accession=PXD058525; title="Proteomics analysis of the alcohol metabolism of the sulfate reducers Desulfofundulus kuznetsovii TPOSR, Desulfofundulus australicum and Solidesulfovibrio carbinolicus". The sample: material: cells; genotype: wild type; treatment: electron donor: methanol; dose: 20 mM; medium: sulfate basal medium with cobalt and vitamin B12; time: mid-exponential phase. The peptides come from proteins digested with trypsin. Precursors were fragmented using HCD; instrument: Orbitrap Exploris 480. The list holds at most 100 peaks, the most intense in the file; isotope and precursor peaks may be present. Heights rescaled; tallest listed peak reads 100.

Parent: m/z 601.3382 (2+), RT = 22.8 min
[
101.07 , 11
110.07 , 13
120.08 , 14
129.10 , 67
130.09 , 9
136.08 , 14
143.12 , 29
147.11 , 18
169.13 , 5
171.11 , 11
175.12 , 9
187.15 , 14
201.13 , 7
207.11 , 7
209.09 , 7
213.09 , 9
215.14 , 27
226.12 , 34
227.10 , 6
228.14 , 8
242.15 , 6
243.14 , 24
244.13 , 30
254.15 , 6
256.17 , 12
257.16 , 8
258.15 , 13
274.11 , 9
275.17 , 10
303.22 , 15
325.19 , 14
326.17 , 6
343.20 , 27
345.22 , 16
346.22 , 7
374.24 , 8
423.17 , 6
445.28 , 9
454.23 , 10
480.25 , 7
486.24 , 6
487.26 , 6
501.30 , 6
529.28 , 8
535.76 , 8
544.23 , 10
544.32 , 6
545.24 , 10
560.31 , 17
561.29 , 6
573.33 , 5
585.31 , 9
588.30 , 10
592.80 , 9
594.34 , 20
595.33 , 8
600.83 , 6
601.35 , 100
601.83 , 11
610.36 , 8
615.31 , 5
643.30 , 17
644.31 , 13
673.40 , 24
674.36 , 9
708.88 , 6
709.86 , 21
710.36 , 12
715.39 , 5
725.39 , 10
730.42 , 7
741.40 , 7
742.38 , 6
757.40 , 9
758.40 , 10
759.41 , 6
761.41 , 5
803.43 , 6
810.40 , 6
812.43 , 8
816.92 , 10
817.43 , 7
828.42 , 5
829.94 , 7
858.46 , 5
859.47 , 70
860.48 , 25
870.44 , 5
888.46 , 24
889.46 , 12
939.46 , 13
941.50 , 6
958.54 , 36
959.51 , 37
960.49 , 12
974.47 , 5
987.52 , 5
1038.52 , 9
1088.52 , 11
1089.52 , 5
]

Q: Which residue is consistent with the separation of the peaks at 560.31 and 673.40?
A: Observed difference: 113.09. Matching residue: leucine or isoleucine (L/I). Residue mass: 113.08.

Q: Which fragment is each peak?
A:
imm. Q: 101.07
y1-H2O: 129.10
y1-NH3: 130.09
y1: 147.11
b2-H2O: 226.12
b2-NH3: 227.10
b2: 244.13
y2-H2O: 257.16
y2-NH3: 258.15
y2: 275.17
b3-H2O: 325.19
b3-NH3: 326.17
b3: 343.20
y3: 374.24
y4: 445.28
b4: 529.28
y5: 560.31
y6: 673.40
b7: 828.42
y7: 859.47
y7 M+1: 860.48
y8: 958.54
b9-NH3: 1038.52

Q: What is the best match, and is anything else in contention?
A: {"DKVWIDAVQK": 0.99}

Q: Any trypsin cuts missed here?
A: Missed cleavages: 1; C-terminal to K2.